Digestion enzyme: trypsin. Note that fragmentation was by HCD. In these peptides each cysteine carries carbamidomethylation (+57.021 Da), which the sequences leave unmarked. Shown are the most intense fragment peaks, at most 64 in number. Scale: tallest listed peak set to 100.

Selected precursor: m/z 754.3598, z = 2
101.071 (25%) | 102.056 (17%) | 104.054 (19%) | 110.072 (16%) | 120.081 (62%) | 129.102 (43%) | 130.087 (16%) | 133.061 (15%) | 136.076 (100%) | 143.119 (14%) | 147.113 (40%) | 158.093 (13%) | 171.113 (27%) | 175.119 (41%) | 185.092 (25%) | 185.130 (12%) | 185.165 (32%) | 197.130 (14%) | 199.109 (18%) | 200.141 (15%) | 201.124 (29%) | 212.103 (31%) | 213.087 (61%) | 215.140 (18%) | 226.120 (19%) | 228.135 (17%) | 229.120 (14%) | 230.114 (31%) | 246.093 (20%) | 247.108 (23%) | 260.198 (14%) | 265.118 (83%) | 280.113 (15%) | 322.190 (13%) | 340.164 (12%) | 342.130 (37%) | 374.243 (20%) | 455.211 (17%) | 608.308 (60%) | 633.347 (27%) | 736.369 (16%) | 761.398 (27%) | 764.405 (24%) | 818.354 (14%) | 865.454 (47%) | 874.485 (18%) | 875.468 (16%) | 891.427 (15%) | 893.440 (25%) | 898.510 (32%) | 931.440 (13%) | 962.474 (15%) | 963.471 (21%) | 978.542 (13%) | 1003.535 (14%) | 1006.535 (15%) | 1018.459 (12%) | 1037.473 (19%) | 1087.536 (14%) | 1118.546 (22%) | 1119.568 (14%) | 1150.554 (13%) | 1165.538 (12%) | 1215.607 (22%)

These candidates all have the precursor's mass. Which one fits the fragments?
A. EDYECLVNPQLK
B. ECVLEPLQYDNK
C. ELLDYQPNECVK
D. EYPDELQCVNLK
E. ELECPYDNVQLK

D, that is, EYPDELQCVNLK.

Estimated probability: 0.99
Assignments: y1 +K at 147.11, y2 +L at 260.20, y3 +N at 374.24, y5 +CV at 633.35, y6 +Q at 761.40, y7 +L at 874.49, y8 +E at 1003.54, y9 +D at 1118.55, y10 +P at 1215.61, y10++ at 608.31, y1-H2O at 129.10, y1-NH3 at 130.09, a1 at 102.06, a2 at 265.12, int(PDE) at 342.13, Q immonium at 101.07, Y immonium at 136.08